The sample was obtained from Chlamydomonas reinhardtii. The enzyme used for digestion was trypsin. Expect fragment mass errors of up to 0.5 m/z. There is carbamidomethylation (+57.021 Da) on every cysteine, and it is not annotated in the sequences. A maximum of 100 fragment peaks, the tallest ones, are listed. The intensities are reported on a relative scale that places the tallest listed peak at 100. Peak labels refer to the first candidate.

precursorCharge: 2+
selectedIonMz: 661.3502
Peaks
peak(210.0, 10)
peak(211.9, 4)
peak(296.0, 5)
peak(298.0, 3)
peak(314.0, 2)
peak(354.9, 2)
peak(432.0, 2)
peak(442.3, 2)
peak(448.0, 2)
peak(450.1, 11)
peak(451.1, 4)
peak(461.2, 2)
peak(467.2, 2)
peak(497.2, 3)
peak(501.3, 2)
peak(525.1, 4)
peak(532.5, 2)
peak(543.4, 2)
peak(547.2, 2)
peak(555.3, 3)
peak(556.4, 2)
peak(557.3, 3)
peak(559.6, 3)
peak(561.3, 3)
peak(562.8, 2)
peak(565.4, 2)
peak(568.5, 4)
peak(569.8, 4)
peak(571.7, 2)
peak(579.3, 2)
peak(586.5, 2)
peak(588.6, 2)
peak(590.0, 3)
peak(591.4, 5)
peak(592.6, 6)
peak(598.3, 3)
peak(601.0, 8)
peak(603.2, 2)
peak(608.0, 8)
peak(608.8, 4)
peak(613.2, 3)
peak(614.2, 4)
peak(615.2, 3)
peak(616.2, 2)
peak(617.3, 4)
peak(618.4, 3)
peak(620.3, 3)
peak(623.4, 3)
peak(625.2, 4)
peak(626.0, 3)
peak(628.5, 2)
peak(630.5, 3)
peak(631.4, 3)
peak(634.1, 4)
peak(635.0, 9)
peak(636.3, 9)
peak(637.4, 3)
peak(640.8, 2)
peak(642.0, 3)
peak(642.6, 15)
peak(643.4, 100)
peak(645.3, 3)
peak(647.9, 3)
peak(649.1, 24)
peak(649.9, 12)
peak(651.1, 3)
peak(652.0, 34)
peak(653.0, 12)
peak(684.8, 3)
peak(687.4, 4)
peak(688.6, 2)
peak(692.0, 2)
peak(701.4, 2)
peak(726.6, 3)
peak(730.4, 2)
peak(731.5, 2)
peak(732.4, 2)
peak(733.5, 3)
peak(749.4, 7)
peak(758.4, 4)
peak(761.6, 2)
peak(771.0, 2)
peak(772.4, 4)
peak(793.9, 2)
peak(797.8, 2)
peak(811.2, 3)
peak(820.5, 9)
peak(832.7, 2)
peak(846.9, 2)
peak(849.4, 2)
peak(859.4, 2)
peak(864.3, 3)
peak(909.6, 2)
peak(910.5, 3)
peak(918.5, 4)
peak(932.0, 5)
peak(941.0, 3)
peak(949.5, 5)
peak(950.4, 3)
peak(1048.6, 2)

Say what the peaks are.
- 450.1: y3
- 451.1: y3+i
- 547.2: y4-H2O
- 555.3: b5-H2O
- 636.3: y5
- 637.4: y5+i
- 652.0: prec-H2O(2+)
- 749.4: y6
- 820.5: y7
- 949.5: y8
- 950.4: y8+i
- 1048.6: y9

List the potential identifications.
WSVEALADKFR
Est. probability: 99%

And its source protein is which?
Uncharacterized protein (CHLRE_06g254600v5, A0A2K3DM91), residues 303 to 313.